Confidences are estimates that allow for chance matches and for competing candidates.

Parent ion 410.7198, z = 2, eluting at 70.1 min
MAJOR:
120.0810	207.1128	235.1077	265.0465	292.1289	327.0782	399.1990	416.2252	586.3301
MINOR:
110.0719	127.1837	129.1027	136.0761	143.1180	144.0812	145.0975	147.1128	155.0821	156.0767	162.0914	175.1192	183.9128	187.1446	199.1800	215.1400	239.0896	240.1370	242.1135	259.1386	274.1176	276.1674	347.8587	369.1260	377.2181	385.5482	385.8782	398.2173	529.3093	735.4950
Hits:
- SFGLPGSR, probability 0.95
PTMs: none | Formula: C36H57N11O11 | Mass error: +1.4 ppm | Cleavages seen: 4 of 7 | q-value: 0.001 | From protein: Lymphocyte activation gene 3 protein (Lag3, Q61790) | Protein positions: 351-358 | Protein's organism: Mus musculus | Precursor neutral mass: 819.425 Da
Marked peaks:
- y1 +R, 175.1192
- y4 +PGS, 416.2252
- y5 +L, 529.3093
- y6 +G, 586.3301
- b2 +SF, 235.1077
- b3 +G, 292.1289
- y4-18, 398.2173
- y4-17, 399.1990
- b3-18, 274.1176
- a2, 207.1128
- PG internal, 155.0821
- PGS internal, 242.1135
- immonium F, 120.0810

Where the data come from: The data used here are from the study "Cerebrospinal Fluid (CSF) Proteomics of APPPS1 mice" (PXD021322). The sample was prepared from Mus musculus. Conditions of this sample: material: cerebrospinal fluid; time: adult. The digestion used trypsin. Spectra were recorded on Q Exactive using HCD fragmentation.